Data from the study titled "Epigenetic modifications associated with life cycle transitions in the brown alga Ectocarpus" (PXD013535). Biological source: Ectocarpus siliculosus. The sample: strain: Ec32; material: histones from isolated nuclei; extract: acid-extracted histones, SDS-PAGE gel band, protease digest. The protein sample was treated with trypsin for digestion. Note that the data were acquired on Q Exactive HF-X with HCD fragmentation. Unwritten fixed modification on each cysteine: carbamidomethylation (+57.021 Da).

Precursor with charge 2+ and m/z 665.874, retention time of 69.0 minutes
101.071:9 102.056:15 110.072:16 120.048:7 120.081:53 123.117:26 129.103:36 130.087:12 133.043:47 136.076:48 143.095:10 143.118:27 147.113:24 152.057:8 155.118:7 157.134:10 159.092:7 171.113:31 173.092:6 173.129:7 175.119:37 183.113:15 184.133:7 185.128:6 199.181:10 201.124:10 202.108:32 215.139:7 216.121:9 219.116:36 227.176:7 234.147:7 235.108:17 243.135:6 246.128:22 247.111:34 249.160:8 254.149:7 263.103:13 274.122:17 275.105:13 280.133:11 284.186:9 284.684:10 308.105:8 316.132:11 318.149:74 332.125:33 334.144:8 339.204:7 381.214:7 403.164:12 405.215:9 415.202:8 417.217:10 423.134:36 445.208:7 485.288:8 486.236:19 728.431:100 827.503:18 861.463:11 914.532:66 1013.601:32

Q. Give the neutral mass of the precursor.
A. 1329.733 Da = 2 × (m/z − 1.00728).

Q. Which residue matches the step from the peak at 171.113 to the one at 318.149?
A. The residue matching the gap of 147.036 is methionine (M) with oxidation, residue mass 147.035.

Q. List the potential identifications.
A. AVM[Oxidation]VSVPLLTER
Conf.: 99%

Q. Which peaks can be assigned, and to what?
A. {"175.119": "y1", "405.215": "y3", "728.431": "y6", "827.503": "y7", "914.532": "y8", "1013.601": "y9", "171.113": "b2", "318.149": "b3", "417.217": "b4", "254.149": "b3-CH4SO", "486.236": "b5-H2O", "143.118": "a2", "316.132": "internal-M[Oxidation]VS-H2O", "334.144": "internal-M[Oxidation]VS", "102.056": "E immonium"}

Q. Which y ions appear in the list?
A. y1, y3, y6, y7, y8 and y9.

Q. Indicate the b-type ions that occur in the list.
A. b2, b3 and b4.

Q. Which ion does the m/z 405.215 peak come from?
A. m/z 405.215 is identified as y3, representing the last 3 residues (TER), charge 1+.